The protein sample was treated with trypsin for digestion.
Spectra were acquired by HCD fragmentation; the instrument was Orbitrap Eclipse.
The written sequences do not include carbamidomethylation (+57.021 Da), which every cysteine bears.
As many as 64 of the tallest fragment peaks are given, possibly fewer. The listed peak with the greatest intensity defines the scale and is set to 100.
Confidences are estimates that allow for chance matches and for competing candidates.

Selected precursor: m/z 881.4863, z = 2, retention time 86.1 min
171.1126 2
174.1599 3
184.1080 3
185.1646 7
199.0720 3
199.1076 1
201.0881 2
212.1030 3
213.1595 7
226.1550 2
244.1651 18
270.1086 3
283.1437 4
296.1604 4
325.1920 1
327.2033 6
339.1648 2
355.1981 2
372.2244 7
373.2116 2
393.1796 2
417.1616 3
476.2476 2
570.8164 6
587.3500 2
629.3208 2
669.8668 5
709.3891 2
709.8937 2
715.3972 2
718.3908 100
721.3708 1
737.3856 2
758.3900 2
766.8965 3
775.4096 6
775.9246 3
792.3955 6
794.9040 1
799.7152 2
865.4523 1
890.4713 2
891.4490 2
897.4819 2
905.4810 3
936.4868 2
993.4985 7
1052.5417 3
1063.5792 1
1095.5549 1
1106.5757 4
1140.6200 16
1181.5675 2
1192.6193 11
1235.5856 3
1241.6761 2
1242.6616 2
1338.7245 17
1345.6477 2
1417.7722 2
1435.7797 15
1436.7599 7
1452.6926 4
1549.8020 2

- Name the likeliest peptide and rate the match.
  LVNPPTPSQLQTLEPK [0.99]

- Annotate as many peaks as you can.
  244.17 (y2), 373.21 (y3), 715.40 (y6), 1140.62 (y10), 570.82 (y10++), 1241.68 (y11), 1338.72 (y12), 669.87 (y12++), 1435.78 (y13), 718.39 (y13++), 1549.80 (y14), 775.41 (y14++), 213.16 (b2), 327.20 (b3), 226.16 (y2-H2O), 355.20 (y3-H2O), 1417.77 (y13-H2O), 709.39 (y13-H2O++), 766.90 (y14-NH3++), 185.16 (a2), 171.11 (internal-PT-CO), 184.11 (internal-NP-CO), 199.11 (internal-PT), 212.10 (internal-NP), 296.16 (internal-PPT), 709.89 (y13-H2O++ isotope)